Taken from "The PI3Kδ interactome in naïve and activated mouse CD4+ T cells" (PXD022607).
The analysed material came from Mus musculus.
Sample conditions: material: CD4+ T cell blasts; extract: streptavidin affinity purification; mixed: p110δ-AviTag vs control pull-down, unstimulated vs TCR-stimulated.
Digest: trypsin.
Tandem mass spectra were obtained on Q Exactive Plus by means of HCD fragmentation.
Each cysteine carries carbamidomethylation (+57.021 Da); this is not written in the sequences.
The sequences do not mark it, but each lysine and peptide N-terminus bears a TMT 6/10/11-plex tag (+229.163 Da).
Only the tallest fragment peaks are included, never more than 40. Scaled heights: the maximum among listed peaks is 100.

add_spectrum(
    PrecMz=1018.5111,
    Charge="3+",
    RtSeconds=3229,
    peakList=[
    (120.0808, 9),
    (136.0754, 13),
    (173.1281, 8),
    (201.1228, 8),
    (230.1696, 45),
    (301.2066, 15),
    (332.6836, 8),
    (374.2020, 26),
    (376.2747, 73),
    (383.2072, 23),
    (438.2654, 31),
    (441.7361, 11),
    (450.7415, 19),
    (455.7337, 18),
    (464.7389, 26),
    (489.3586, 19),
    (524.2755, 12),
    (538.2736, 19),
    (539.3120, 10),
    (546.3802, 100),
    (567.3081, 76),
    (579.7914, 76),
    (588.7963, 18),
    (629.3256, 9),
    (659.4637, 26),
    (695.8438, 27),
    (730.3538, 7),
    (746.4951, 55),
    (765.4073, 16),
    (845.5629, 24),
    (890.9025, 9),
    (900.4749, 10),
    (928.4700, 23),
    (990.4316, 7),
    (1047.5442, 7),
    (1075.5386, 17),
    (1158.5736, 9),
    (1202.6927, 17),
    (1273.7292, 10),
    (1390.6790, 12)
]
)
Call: AHEPTYFTVDCTEAGQGDVSIGIK 99%
PTMs: only the fixed ones; Monoisotopic mass: 3052.5217 Da; Precursor mass error: -3.4 ppm; Matched intensity: 94%; From protein: Filamin-A (Flna, Q8BTM8); Location: 786-809; Species: Mus musculus; Observed mass: 3052.511 Da; Order taken from the database: V9-D10, C11-E13, G15-D18
Fragment annotation: immonium F 120.0808; immonium Y 136.0754; TV-CO internal 173.1281; TV internal 201.1228; whole tag 230.1696; b1 301.2066; b4²⁺ 332.6836; b5-H2O²⁺ 374.2020; y1 376.2747; b5²⁺ 383.2072; b2 438.2654; b6-H2O²⁺ 455.7337; b6²⁺ 464.7389; y2 489.3586; b7²⁺ 538.2736; a3 539.3120; y3 546.3802; b3 567.3081; b8-H2O²⁺ 579.7914; b8²⁺ 588.7963; b9-H2O²⁺ 629.3256; y4 659.4637; b10²⁺ 695.8438; y5 746.4951; b5 765.4073; y6 845.5629; b13²⁺ 890.9025; a6 900.4749; b6 928.4700; a7 1047.5442; b7 1075.5386; b8-H2O 1158.5736; y10 1202.6927; y11 1273.7292; b10 1390.6790